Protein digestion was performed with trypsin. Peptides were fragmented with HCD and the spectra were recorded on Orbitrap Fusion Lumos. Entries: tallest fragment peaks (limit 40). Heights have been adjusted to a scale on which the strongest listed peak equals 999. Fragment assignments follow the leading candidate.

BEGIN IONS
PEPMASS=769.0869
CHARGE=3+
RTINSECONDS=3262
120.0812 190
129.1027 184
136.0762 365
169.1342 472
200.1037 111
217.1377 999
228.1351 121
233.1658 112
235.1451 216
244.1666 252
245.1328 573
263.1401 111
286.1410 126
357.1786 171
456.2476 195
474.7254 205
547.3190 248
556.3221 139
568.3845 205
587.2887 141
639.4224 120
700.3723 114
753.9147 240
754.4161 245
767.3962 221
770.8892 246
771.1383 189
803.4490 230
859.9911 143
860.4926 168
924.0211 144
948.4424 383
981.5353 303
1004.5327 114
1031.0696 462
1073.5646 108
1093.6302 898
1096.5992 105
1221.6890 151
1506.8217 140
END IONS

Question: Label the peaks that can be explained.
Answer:
244.17,y2 +PK
568.38,y5 +PVK
639.42,y6 +A
1093.63,y10
547.32,y10++
1221.69,y11 +Q
1506.82,y14 +GEV
753.91,y14++
803.45,y15++ +V
859.99,y16++ +L
924.02,y18++ +GA
981.54,y19++ +D
1031.07,y20++ +V
1096.60,y21++ +M
245.13,b2 +IM
587.29,b6
700.37,b7 +L
129.10,y1-H2O
217.14,a2
228.14,internal-VQ
286.14,internal-VGE
357.18,internal-EVQ
754.42,y14++ M+1
860.49,y16++ M+1

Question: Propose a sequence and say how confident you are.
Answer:
* IMVDGALVGEVQPEVEAPVKPK: 99%

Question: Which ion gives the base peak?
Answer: m/z 217.1377 = a2; the first 2 residues (IM), charge 1+, minus CO.

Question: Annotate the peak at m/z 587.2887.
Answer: m/z 587.2887 is identified as b6, representing the first 6 residues (IMVDGA), charge 1+.

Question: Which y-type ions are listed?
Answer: y2, y5, y6, y10, y11, y14, y15, y16, y18, y19, y20 and y21.

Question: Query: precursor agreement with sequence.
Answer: The calculated m/z comes out at 769.0872, for an error of -0.5 ppm.